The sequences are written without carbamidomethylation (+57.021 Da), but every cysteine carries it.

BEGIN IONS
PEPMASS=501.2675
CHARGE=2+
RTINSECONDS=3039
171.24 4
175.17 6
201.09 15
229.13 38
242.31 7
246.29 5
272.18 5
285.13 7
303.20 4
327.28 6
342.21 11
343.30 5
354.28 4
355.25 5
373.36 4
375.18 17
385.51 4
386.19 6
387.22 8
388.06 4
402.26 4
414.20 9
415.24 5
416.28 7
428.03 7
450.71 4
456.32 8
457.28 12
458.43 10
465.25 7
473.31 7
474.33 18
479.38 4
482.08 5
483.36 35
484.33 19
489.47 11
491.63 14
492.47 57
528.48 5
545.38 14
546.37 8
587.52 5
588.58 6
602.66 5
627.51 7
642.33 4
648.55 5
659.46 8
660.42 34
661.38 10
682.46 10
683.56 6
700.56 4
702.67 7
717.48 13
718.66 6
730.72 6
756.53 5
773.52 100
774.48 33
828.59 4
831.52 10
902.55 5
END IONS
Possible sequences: {"VELDAVEAR": "secure, 99%"}
PTMs: none | Elemental formula: C42H72N12O16 | Matched intensity: 55% | Protein match: Uncharacterized protein (MXAN_0193, Q1DFU8) | Location: 169-177 | Neutral mass: 1000.520 Da | Order not fixed by the main ion series: none
Assignments: 175.17 [y1], 201.09 [a2], 229.13 [b2], 246.29 [y2], 342.21 [b3], 375.18 [y3], 387.22 [y7^2+], 456.32 [y4-H2O], 457.28 [b4], 474.33 [y4], 492.47 [prec-H2O^2+], 545.38 [y5], 627.51 [b6], 642.33 [y6-H2O], 660.42 [y6], 661.38 [y6 M+1], 773.52 [y7], 774.48 [y7 M+1], 902.55 [y8]

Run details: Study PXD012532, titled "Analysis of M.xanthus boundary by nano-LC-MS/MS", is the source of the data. Species sampled: Myxococcus xanthus DK 1622. Conditions of this sample: strain: DK1622; material: colony cells from interaction zone; medium: CTT agar (1.5%); pairing: wild type with wild type (non-boundary); genotype: wild type. Proteins were cut into peptides with trypsin. Instrument used: LTQ Orbitrap Velos. Fragmentation used: CID. Fragment tolerance: 0.5 m/z.